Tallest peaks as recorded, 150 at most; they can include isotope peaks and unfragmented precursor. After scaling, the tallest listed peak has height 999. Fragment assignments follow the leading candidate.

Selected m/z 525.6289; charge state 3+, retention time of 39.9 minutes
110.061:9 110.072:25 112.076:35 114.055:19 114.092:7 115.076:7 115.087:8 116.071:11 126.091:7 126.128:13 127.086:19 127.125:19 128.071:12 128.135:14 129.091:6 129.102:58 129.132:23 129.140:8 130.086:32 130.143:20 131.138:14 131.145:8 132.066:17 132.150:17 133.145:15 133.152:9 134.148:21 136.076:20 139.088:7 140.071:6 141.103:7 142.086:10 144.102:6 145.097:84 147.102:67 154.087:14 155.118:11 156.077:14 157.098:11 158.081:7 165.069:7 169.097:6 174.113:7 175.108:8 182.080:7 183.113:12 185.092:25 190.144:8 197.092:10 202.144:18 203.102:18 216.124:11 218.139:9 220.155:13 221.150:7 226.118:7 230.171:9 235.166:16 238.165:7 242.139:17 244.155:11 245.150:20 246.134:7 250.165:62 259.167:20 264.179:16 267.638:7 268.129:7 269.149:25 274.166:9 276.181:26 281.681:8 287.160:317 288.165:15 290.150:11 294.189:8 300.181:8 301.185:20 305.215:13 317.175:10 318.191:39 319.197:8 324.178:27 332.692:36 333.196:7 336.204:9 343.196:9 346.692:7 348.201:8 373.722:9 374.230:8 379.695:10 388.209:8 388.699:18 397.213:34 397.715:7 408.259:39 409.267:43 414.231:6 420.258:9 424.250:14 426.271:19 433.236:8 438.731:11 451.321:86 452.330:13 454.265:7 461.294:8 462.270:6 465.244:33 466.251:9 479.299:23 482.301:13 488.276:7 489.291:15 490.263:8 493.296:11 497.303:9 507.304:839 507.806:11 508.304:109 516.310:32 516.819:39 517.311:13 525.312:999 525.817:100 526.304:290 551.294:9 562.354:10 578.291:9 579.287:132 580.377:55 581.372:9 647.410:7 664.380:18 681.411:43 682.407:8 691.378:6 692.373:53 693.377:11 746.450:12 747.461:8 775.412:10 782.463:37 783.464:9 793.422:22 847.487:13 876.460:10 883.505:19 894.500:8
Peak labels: 451.321 y1 +K[TMTpro], 681.411 y3 +TE, 782.463 y4 +T, 883.505 y5 +T, 465.244 b1 +[TMTpro]-C[Carbamidomethyl], 579.287 b2 +N, 692.373 b3 +I, 793.422 b4 +T, 562.354 y2-H2O, 281.681 y2-H2O^2+, 332.692 y3-NH3^2+, 775.412 b4-H2O, 876.460 b5-H2O, 551.294 a2, 664.380 a3, 305.215 tag ion, 126.128 tag reporter, 127.125 tag reporter, 128.135 tag reporter, 129.132 tag reporter, 129.140 tag reporter, 130.143 tag reporter, 131.138 tag reporter, 131.145 tag reporter, 132.150 tag reporter, 133.145 tag reporter, 133.152 tag reporter, 134.148 tag reporter, 333.196 y3-NH3^2+ iso1, 452.330 y1 iso1, 466.251 b1 iso1, 682.407 y3 iso1, 693.377 b3 iso1, 783.464 y4 iso1
Proposed peptide: [TMTpro]-C[Carbamidomethyl]NITTTEK[TMTpro] (confidence 0.99)
Formula: C54[13C]14H117N13[15N]4O22S | Bond coverage: 6 of 7 | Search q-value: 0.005 | Organism: Homo sapiens | Neutral mass: 1573.865 Da

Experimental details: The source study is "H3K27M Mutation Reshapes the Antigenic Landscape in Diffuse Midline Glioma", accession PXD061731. Taxonomy: Homo sapiens. Sample details: strain: BT245; material: cells; genotype: H3K27M mutant (parental); health: diffuse midline glioma, H3K27-altered; treatment: untreated; medium: tumour stem medium; extract: HLA class I immunoprecipitation (W6/32). Protease for the digest: trypsin. The instrument in this experiment was Orbitrap Exploris 480; ions were fragmented by HCD.